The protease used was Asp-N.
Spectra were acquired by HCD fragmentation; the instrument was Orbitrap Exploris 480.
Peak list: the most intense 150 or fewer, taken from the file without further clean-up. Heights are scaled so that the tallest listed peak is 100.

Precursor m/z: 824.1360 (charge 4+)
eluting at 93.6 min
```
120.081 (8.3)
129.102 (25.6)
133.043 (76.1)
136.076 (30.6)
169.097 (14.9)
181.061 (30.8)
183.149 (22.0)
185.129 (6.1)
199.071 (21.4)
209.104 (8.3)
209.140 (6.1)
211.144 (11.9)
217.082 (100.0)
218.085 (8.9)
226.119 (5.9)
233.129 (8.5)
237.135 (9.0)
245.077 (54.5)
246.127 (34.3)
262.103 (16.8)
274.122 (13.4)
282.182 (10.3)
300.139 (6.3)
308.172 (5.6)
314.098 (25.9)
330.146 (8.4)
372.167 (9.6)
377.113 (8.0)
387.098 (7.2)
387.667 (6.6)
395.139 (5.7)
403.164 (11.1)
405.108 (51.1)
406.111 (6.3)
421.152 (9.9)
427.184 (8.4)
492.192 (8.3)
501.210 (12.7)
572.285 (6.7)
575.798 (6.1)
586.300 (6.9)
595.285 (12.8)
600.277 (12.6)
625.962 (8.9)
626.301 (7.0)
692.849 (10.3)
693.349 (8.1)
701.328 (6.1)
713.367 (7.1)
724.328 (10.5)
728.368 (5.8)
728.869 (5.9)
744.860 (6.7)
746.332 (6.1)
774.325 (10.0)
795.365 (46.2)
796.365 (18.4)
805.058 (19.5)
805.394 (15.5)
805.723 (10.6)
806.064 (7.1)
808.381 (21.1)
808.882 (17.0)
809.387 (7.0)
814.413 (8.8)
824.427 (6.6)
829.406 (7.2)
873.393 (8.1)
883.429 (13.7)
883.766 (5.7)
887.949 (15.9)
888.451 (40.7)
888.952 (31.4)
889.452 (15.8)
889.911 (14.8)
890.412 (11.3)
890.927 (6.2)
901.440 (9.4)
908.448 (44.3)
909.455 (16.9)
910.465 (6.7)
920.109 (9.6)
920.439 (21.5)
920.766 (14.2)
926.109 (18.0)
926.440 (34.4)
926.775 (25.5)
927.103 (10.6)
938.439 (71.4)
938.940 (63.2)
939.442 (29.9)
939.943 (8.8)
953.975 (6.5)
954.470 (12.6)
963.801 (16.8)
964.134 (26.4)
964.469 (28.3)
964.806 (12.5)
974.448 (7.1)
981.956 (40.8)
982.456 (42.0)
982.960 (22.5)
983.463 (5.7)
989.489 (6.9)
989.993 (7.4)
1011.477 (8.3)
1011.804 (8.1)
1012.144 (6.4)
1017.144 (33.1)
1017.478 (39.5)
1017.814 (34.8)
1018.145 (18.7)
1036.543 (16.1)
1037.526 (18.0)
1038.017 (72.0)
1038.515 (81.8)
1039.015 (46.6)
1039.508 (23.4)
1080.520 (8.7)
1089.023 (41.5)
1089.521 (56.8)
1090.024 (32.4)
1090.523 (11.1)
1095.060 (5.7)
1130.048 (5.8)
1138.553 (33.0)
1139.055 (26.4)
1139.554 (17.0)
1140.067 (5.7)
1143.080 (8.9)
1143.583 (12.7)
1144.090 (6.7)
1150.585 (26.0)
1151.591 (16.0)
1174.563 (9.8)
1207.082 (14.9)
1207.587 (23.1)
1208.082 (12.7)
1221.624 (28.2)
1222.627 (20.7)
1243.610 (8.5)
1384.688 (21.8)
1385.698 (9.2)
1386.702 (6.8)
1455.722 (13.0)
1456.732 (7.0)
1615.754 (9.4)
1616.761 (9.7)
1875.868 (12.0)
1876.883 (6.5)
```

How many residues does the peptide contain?
Its length is 28 residues.

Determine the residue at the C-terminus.
Glycine, written G.

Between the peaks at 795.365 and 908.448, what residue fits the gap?
Subtraction gives 113.083, which matches the residue mass of leucine or isoleucine (L/I) (113.084).

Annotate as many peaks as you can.
595.285 y5
724.328 y6 +E
795.365 y7 +A
908.448 y8 +I
1036.543 y9 +K
1150.585 y10 +N
575.798 y10++
1221.624 y11 +A
1384.688 y12 +Y
692.849 y12++
1455.722 y13 +A
728.368 y13++
1615.754 y14 +C(cam)
808.381 y14++
889.911 y15++ +Y
1875.868 y16 +P
938.439 y16++
625.962 y16+++
981.956 y17++ +S
1089.023 y19++ +TL
1138.553 y20++ +V
1207.082 y21++ +H
805.058 y21+++
926.109 y24+++ +EYA
963.801 y25+++ +I
1017.144 y26+++ +C(cam)
245.077 b2 +DE
405.108 b3 +C(cam)
1130.048 y20-NH3++
387.098 b3-H2O
217.082 a2
377.113 a3
185.129 int. IA
209.104 int. AH
209.140 int. HV-CO
237.135 int. HV
246.127 int. C(cam)I-CO
274.122 int. C(cam)I
308.172 int. AHV
372.167 int. YAH
395.139 int. YC(cam)A
403.164 int. EC(cam)I
421.152 int. PYC(cam)
492.192 int. PYC(cam)A
501.210 int. EYAH
120.081 Imm-F
133.043 Imm-C(cam)
136.076 Imm-Y
218.085 a2 13C
406.111 b3 13C
626.301 y16+++ 13C
693.349 y12++ 13C
728.869 y13++ 13C
796.365 y7 13C
805.394 y21+++ 13C
805.723 y21+++ 13C2
806.064 y21+++ 13C3
808.882 y14++ 13C
809.387 y14++ 13C2
890.412 y15++ 13C
909.455 y8 13C
910.465 y8 13C2
926.440 y24+++ 13C
926.775 y24+++ 13C2
927.103 y24+++ 13C3
938.940 y16++ 13C
939.442 y16++ 13C2
939.943 y16++ 13C3
964.134 y25+++ 13C
964.469 y25+++ 13C2
964.806 y25+++ 13C3
982.456 y17++ 13C
982.960 y17++ 13C2
983.463 y17++ 13C3
1017.478 y26+++ 13C
1017.814 y26+++ 13C2
1018.145 y26+++ 13C3
1089.521 y19++ 13C
1090.024 y19++ 13C2
1090.523 y19++ 13C3
1139.055 y20++ 13C
1139.554 y20++ 13C2
1151.591 y10 13C
1207.587 y21++ 13C
1208.082 y21++ 13C2
1222.627 y11 13C
1385.698 y12 13C
1386.702 y12 13C2
1456.732 y13 13C
1616.761 y14 13C
1876.883 y16 13C

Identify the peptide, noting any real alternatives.
#1 DEC(cam)IEYAHVTLSPYC(cam)AYANKIAERESFG - 0.90

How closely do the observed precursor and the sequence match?
m/z (calc) = 824.1274; error = +10.4 ppm.

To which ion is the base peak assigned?
The signal at m/z 217.082 is annotated a2: the first 2 residues (DE), charge 1+, minus CO.

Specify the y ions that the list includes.
y5, y6, y7, y8, y9, y10, y11, y12, y13, y14, y15, y16, y17, y19, y20, y21, y24, y25 and y26.

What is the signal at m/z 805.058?
At m/z 805.058 the ion is y21+++, which denotes the last 21 residues (HVTLSPYCAYANKIAERESFG), charge 3+.